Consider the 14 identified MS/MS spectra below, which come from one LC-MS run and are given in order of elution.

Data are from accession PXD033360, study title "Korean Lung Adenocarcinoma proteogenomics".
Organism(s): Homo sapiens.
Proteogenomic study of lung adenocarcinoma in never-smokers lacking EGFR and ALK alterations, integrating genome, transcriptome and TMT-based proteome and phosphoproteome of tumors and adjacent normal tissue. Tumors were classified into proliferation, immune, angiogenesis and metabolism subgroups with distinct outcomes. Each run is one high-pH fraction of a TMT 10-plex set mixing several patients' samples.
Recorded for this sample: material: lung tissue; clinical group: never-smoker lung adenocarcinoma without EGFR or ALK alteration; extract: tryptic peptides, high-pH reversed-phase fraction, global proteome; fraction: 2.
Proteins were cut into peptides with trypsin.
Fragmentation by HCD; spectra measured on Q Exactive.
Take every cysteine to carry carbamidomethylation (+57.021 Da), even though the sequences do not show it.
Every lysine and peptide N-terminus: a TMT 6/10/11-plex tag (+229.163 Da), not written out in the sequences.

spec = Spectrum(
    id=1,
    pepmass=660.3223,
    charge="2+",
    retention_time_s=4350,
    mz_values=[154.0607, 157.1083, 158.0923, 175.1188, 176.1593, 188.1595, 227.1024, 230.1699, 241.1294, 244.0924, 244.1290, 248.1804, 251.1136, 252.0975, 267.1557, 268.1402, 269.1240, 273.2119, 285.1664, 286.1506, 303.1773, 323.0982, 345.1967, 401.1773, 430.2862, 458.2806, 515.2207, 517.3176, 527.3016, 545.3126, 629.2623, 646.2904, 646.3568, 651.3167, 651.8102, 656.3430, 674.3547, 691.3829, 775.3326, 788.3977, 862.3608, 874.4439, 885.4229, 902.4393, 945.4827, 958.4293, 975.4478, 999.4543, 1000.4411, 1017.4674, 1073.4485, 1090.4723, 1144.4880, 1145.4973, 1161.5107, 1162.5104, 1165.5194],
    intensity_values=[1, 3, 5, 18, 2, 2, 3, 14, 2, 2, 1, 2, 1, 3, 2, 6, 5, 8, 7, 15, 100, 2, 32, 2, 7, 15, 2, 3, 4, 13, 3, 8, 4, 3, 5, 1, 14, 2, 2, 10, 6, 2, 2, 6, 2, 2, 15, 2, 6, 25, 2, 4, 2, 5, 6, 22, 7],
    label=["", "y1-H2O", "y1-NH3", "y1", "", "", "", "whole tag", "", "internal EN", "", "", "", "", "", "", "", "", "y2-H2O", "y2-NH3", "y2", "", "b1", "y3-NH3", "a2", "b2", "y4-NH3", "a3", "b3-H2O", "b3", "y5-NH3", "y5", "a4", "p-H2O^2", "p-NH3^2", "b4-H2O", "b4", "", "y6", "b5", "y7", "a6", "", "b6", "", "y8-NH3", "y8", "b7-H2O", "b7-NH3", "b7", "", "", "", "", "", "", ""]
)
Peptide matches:
1) DLSENNDQR (0.99)
Modifications: only the fixed ones | Calculated monoisotopic mass: 1318.6316 Da | Precursor error: -1.2 ppm | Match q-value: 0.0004 | Source protein: Golgi membrane protein 1 (GOLM1, Q8NBJ4) | Organism: Homo sapiens | Precursor neutral mass: 1318.630 Da

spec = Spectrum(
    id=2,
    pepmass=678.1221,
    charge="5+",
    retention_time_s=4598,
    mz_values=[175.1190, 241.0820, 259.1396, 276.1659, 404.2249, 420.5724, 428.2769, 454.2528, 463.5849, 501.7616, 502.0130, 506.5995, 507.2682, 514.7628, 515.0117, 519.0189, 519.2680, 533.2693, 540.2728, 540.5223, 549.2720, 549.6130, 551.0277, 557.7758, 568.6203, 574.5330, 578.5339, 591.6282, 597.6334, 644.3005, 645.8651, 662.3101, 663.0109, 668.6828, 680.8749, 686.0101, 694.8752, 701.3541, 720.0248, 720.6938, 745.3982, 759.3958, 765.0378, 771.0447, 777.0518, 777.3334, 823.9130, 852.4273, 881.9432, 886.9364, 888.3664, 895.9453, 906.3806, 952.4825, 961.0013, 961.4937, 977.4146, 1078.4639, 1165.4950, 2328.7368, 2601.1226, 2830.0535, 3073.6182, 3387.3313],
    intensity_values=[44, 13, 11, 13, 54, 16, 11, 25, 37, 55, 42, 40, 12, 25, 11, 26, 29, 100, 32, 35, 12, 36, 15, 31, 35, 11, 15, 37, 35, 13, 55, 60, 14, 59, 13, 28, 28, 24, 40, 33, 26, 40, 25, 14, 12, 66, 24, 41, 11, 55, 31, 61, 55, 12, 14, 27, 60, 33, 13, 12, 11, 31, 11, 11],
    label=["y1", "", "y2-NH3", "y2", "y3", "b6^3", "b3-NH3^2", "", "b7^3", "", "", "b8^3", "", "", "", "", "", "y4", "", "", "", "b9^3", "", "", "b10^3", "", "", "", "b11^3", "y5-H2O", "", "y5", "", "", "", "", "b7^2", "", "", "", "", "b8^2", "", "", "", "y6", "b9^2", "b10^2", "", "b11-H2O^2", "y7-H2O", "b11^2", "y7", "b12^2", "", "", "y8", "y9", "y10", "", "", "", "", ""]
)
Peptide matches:
1) KREEEEEEEGSIM[Oxidation]NGSTAEDEEQTR (0.90)
Modifications: oxidation on M13 | Calculated monoisotopic mass: 3385.5469 Da | Precursor error: +8.0 ppm | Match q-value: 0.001 | Source protein: Nexilin (NEXN, Q0ZGT2) | Organism: Homo sapiens | Precursor neutral mass: 3385.574 Da

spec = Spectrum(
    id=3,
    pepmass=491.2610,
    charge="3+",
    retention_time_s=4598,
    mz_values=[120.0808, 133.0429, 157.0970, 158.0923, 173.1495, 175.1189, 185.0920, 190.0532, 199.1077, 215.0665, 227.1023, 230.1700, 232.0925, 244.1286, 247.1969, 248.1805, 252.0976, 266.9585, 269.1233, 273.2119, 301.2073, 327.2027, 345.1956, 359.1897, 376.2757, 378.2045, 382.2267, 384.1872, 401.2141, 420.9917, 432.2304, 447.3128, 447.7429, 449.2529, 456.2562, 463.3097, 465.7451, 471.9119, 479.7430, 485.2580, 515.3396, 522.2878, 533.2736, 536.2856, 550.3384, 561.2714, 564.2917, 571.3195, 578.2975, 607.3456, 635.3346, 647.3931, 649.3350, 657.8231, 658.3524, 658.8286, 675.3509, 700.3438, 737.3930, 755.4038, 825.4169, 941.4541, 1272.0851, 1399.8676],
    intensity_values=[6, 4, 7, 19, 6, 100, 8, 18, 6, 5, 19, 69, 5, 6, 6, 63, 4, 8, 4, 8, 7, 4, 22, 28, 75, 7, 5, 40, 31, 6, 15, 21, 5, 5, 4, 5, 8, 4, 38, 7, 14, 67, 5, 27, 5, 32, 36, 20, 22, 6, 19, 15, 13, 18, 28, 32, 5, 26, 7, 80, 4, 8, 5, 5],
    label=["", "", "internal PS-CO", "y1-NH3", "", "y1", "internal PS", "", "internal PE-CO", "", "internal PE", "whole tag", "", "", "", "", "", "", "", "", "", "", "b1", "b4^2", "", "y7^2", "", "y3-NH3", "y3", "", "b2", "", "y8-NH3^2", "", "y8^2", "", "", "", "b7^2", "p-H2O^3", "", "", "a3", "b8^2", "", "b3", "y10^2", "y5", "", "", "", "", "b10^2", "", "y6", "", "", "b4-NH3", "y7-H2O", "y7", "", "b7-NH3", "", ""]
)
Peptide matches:
1) DSERPSGIPER (0.99)
Modifications: only the fixed ones | Calculated monoisotopic mass: 1470.7630 Da | Precursor error: -1.2 ppm | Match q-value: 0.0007 | Precursor neutral mass: 1470.761 Da

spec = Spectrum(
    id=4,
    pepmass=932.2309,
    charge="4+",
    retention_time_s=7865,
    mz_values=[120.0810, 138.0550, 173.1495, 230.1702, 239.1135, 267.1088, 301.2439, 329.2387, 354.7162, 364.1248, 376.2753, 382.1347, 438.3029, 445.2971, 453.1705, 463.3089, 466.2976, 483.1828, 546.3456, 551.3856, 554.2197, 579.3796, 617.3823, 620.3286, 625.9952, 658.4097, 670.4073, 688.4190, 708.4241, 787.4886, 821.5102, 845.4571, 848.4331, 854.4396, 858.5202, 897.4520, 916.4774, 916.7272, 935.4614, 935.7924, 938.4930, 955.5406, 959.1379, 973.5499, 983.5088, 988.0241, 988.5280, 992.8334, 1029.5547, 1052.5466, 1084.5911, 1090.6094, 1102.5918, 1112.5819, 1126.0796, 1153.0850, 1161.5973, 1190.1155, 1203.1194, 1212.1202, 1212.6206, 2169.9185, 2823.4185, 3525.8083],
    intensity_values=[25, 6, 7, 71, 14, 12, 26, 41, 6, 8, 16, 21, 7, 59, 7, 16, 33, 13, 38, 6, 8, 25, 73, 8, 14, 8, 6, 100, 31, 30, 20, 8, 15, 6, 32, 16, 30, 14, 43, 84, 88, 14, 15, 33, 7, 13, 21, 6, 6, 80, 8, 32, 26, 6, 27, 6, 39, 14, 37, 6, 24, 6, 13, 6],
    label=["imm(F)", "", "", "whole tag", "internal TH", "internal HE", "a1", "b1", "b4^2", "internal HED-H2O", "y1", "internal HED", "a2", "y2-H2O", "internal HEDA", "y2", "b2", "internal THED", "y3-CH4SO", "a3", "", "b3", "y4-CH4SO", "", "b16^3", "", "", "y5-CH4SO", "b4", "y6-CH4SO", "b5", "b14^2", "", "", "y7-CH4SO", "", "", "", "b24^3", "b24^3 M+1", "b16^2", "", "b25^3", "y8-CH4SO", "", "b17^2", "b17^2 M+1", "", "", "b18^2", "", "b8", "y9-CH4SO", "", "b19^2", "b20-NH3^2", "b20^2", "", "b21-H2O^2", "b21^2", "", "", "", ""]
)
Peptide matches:
1) VHIEIGPDGRVTGEADVEFATHEDAVAAM[Oxidation]SK (0.99)
Modifications: oxidation on M29 | Calculated monoisotopic mass: 3724.8772 Da | Precursor error: +4.6 ppm | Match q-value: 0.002 | Source protein: Heterogeneous nuclear ribonucleoprotein H (HNRNPH1, P31943) | Organism: Homo sapiens | Precursor neutral mass: 3724.894 Da

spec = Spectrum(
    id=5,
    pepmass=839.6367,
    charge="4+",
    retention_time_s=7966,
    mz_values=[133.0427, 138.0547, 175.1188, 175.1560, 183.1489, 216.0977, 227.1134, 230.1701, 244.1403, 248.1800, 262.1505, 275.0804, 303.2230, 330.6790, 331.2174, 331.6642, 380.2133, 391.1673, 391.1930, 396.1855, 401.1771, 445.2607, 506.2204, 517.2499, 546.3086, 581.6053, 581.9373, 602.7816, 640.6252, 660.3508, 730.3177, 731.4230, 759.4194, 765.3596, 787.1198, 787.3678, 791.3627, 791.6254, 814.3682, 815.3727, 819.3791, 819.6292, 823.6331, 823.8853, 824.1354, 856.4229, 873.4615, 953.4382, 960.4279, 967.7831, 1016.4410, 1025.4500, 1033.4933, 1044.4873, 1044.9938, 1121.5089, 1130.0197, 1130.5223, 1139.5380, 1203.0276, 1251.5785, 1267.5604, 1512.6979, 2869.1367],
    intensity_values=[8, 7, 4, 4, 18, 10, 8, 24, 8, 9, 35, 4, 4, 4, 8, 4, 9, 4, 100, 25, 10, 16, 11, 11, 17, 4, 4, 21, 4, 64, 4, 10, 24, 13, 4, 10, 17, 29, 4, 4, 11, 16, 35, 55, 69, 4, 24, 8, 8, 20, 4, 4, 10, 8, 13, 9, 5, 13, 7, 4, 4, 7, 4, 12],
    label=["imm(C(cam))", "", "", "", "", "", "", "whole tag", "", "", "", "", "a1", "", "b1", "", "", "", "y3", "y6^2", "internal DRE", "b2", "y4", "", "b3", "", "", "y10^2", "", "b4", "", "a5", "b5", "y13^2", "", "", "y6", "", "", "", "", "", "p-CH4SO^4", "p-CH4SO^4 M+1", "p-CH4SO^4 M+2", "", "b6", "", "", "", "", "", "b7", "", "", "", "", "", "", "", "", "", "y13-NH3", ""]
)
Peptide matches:
1) TNTNVNCPIECFM[Oxidation]PLDVQADREDSRE (0.90)
Modifications: oxidation on M13 | Calculated monoisotopic mass: 3354.5118 Da | Precursor error: +1.8 ppm | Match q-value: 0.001 | Source protein: Fibronectin (FN1, P02751) | Organism: Homo sapiens | Precursor neutral mass: 3354.518 Da

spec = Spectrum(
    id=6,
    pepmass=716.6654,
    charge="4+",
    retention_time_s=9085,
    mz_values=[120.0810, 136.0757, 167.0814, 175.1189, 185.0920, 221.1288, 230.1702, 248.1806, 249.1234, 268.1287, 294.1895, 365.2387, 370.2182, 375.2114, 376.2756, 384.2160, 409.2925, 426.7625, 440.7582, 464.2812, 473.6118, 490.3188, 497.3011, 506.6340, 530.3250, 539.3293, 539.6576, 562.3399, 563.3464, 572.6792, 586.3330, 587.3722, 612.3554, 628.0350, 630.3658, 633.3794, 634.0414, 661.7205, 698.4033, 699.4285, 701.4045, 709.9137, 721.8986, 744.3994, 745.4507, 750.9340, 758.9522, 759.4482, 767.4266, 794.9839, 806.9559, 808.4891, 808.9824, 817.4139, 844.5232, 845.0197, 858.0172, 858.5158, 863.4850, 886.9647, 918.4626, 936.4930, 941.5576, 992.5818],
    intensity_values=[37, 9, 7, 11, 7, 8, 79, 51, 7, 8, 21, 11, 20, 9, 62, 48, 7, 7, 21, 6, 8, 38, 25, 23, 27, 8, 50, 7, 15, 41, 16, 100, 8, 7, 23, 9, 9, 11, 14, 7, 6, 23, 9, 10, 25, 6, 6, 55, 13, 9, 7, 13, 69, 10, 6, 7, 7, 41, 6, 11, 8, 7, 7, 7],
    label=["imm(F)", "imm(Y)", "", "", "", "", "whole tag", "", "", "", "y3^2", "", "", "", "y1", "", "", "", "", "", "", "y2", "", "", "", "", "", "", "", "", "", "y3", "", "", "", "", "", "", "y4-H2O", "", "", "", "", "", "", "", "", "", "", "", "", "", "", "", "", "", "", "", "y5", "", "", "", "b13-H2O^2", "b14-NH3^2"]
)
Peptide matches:
1) FKLPPGEYILVPSTFEPNK (0.90)
Modifications: only the fixed ones | Calculated monoisotopic mass: 2862.6504 Da | Precursor error: -6.2 ppm | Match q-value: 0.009 | Source protein: Calpain-2 catalytic subunit (CAPN2, P17655) | Organism: Homo sapiens | Precursor neutral mass: 2862.632 Da

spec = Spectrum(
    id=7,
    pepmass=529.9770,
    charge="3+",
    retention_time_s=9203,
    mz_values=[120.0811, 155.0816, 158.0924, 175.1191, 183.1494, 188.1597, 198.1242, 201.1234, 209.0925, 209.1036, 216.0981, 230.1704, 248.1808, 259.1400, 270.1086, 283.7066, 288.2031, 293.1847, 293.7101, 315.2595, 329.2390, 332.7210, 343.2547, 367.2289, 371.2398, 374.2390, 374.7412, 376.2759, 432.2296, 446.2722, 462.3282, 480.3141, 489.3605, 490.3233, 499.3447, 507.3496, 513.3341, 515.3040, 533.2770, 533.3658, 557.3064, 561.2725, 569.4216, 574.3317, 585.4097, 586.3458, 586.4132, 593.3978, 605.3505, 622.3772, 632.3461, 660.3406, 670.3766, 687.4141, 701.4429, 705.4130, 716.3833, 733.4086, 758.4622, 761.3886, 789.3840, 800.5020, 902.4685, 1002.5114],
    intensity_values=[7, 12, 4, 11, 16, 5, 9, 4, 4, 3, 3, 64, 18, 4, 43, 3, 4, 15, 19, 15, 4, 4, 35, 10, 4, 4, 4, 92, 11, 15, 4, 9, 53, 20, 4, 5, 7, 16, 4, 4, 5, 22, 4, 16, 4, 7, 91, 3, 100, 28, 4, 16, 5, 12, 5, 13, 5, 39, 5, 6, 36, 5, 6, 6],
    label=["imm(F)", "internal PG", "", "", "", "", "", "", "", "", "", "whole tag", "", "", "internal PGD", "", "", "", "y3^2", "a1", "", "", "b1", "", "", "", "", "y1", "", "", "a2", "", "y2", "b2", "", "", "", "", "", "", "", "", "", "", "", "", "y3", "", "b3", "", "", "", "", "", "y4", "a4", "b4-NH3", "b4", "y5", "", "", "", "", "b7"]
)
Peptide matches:
1) LFDQPGDPLK (0.99)
Modifications: only the fixed ones | Calculated monoisotopic mass: 1586.9074 Da | Precursor error: +1.1 ppm | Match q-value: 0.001 | Source protein: Small ribosomal subunit protein mS39 (PTCD3, Q96EY7) | Organism: Homo sapiens | Precursor neutral mass: 1586.909 Da

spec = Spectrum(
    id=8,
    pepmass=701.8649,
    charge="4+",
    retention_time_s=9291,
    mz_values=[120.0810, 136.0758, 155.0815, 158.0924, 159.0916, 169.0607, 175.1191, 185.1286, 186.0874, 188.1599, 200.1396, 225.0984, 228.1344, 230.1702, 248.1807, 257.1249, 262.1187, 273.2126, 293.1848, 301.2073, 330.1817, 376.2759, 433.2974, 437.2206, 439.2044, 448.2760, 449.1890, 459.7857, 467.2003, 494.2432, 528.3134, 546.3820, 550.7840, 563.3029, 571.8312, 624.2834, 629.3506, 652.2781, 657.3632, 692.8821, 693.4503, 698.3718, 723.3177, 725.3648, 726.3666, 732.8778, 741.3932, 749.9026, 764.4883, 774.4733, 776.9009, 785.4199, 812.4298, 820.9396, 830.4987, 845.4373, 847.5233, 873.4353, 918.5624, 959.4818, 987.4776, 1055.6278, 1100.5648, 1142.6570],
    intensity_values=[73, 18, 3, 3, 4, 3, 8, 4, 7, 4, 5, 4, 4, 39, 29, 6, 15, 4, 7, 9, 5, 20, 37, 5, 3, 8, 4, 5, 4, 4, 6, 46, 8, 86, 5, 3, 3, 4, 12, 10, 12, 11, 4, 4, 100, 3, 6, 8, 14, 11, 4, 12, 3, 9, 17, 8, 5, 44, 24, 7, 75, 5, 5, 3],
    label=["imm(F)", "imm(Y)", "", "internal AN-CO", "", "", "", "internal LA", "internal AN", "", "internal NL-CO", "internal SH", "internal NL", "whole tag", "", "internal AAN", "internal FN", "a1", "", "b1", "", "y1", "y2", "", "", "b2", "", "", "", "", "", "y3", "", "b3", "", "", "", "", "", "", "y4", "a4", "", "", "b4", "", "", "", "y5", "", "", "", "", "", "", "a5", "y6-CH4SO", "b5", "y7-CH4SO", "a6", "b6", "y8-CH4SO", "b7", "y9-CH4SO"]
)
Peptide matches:
1) AFDYFNLAANAGNSHAM[Oxidation]AFLGK (0.90)
Modifications: oxidation on M17 | Calculated monoisotopic mass: 2803.4158 Da | Precursor error: +5.2 ppm | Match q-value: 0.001 | Source protein: Protein sel-1 homolog 1 (SEL1L, Q9UBV2) | Organism: Homo sapiens | Precursor neutral mass: 2803.430 Da

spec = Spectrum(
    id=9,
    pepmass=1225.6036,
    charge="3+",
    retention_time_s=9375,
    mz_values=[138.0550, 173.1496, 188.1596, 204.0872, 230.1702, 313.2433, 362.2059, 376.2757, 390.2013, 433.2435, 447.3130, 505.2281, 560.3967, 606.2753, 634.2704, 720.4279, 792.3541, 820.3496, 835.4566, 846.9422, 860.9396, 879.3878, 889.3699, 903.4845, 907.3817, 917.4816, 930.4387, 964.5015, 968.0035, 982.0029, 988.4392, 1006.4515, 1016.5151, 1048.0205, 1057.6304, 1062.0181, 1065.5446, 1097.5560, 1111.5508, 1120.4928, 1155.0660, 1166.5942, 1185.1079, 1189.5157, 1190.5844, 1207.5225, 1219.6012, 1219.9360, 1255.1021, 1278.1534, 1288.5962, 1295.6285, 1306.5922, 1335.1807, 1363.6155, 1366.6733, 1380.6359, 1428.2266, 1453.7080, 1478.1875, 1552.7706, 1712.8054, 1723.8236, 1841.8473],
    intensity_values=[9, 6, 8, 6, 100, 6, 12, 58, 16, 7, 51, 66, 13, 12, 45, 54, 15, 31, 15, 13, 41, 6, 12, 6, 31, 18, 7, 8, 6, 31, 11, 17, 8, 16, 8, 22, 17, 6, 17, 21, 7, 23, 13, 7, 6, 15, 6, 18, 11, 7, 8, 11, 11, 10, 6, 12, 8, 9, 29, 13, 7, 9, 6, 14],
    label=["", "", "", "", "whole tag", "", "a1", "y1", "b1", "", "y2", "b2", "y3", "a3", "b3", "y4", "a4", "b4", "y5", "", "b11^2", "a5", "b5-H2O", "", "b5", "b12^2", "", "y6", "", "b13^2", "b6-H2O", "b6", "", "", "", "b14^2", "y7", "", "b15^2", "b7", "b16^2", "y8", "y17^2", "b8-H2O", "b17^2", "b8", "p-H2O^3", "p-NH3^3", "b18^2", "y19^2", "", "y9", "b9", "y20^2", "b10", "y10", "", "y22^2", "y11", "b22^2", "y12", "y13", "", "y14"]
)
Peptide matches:
1) CDEWSVNSVGKIECVSAETTEDCIAK (0.99)
Modifications: only the fixed ones | Calculated monoisotopic mass: 3673.7882 Da | Precursor error: +0.2 ppm | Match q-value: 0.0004 | Source protein: Serotransferrin (TF, P02787) | Organism: Homo sapiens | Precursor neutral mass: 3673.789 Da

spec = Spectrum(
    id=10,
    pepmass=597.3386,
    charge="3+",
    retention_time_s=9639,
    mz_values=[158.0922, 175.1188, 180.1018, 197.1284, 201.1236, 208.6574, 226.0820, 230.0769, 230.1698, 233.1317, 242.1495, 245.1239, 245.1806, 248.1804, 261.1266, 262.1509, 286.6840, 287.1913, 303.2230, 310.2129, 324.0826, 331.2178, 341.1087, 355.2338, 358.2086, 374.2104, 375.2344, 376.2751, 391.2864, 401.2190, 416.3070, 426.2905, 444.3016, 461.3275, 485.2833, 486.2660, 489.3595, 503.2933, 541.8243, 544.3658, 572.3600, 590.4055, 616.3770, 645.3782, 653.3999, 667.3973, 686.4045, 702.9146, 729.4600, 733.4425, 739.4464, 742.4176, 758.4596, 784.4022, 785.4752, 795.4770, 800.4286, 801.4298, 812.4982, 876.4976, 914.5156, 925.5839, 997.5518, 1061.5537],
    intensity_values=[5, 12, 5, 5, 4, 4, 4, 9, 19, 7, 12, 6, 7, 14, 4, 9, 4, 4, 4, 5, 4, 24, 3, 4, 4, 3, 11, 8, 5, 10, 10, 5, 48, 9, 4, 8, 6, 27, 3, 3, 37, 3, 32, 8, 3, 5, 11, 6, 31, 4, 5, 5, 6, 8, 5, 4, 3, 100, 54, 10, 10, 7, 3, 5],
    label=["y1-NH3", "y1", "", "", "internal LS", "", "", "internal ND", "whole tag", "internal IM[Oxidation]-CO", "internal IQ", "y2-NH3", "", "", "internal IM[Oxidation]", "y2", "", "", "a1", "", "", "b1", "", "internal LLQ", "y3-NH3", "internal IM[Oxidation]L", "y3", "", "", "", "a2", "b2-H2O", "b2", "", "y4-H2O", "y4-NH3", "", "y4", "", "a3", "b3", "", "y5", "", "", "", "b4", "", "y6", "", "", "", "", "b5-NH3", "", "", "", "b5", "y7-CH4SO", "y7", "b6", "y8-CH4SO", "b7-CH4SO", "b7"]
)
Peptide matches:
1) TIQNDIM[Oxidation]LLQLSR (0.99)
Modifications: oxidation on M7 | Calculated monoisotopic mass: 1788.9971 Da | Precursor error: -1.7 ppm | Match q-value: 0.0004 | Source protein: Cathepsin G (CTSG, P08311) | Organism: Homo sapiens | Precursor neutral mass: 1788.994 Da

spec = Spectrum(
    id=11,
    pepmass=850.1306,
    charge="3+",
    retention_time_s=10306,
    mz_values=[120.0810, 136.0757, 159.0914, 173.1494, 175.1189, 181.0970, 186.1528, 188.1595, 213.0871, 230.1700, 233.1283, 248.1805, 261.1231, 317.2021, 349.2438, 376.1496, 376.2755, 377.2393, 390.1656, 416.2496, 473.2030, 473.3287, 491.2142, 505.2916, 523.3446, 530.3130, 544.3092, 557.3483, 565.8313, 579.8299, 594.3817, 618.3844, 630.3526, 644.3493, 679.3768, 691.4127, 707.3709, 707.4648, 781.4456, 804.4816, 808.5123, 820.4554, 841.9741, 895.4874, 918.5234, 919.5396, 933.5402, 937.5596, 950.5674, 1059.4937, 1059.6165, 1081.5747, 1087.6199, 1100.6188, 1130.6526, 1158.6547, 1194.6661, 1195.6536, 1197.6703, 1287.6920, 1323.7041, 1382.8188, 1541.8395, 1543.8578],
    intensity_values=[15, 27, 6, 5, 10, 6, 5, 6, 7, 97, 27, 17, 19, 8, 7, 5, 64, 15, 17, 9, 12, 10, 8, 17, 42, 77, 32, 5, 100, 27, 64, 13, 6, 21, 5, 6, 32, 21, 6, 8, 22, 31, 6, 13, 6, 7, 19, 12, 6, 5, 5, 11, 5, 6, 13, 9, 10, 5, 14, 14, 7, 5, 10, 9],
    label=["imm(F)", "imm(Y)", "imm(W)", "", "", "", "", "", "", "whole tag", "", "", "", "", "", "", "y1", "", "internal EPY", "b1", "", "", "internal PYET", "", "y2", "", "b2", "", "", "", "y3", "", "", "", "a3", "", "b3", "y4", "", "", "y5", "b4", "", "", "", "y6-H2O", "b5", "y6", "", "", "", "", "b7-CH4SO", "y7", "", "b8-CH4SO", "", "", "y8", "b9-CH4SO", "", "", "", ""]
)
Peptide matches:
1) WQYLLM[Oxidation]AAEPYETIAFK (0.90)
Modifications: oxidation on M6 | Calculated monoisotopic mass: 2547.3489 Da | Precursor error: +8.3 ppm | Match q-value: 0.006 | Source protein: Splicing factor 3A subunit 2 (SF3A2, Q15428) | Organism: Homo sapiens | Precursor neutral mass: 2547.370 Da

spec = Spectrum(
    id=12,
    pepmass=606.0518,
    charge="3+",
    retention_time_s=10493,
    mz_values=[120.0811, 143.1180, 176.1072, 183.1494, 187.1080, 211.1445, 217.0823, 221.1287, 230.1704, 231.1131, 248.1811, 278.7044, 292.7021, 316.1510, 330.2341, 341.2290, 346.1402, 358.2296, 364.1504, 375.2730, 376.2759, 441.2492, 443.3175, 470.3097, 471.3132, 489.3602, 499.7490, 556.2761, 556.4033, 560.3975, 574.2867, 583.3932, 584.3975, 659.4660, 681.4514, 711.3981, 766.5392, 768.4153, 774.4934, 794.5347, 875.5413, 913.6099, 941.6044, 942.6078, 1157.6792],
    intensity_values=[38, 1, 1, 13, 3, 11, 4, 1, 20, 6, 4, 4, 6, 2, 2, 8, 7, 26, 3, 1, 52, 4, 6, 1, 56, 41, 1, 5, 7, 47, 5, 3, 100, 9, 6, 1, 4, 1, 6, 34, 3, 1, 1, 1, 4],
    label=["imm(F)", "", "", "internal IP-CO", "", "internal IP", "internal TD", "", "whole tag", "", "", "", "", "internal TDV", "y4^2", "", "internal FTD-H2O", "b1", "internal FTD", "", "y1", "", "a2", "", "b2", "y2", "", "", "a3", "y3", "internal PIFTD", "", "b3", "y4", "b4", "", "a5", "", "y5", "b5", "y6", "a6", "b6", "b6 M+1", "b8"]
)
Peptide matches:
1) QLIPIFTDVALK (0.99)
Modifications: only the fixed ones | Calculated monoisotopic mass: 1815.1276 Da | Precursor error: +3.3 ppm | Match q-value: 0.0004 | Source protein: General transcription factor 3C polypeptide 4 (GTF3C4, Q9UKN8) | Organism: Homo sapiens | Precursor neutral mass: 1815.134 Da

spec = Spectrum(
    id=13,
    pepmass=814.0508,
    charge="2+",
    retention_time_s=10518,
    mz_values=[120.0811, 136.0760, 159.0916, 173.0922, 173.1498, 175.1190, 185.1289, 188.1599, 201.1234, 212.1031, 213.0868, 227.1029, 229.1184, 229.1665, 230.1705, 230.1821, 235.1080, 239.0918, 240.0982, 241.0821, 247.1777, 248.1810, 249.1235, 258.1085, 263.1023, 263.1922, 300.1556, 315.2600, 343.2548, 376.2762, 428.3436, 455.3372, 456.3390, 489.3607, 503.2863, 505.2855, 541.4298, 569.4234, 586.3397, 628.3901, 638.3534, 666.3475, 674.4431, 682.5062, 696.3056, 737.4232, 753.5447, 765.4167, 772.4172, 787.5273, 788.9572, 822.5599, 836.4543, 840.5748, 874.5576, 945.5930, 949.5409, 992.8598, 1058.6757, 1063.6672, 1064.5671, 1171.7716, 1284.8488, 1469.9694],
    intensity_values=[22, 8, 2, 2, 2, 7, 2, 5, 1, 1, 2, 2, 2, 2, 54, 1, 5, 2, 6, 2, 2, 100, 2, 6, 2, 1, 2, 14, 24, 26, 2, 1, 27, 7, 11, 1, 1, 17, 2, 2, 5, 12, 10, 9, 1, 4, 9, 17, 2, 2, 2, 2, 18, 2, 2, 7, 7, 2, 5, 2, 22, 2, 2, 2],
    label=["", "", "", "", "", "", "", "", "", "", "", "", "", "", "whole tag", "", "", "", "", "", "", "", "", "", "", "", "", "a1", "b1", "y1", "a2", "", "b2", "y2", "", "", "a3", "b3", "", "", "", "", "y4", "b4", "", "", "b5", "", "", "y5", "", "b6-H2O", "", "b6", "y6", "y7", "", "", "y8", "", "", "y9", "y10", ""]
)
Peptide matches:
1) LLIIASIGQLK (0.99)
Modifications: only the fixed ones | Calculated monoisotopic mass: 1626.0850 Da | Precursor error: +1.3 ppm | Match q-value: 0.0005 | Source protein: Tubulin-specific chaperone E (TBCE, Q15813) | Organism: Homo sapiens | Precursor neutral mass: 1626.087 Da

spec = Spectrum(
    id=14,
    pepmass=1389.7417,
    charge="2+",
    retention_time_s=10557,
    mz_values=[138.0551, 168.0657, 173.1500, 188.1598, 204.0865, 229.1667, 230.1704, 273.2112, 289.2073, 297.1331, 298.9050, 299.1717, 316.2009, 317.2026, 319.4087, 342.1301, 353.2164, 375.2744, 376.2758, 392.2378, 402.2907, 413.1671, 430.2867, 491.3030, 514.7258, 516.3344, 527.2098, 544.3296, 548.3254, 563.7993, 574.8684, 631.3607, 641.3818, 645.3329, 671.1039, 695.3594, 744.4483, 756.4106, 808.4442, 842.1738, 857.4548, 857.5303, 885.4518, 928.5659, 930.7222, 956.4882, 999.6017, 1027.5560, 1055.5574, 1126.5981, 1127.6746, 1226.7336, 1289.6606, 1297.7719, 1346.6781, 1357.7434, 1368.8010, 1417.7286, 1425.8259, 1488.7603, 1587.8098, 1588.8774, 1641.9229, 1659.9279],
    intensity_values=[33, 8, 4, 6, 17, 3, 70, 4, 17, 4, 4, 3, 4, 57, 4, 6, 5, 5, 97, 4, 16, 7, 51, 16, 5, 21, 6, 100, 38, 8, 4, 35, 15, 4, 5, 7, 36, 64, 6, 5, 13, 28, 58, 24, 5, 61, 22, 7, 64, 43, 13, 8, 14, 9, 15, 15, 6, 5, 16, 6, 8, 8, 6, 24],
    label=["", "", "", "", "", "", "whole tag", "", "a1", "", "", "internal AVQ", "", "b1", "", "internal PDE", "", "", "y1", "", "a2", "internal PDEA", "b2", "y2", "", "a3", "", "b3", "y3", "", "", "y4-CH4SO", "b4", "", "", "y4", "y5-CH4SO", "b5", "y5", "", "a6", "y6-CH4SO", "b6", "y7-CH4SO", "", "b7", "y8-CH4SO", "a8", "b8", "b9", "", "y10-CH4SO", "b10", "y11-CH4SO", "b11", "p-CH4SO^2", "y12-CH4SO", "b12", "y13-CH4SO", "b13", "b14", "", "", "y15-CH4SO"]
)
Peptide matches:
1) SINPDEAVAYGAAVQAAILM[Oxidation]GDK (0.99)
Modifications: oxidation on M20 | Calculated monoisotopic mass: 2777.4675 Da | Precursor error: +0.5 ppm | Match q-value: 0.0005 | Precursor neutral mass: 2777.469 Da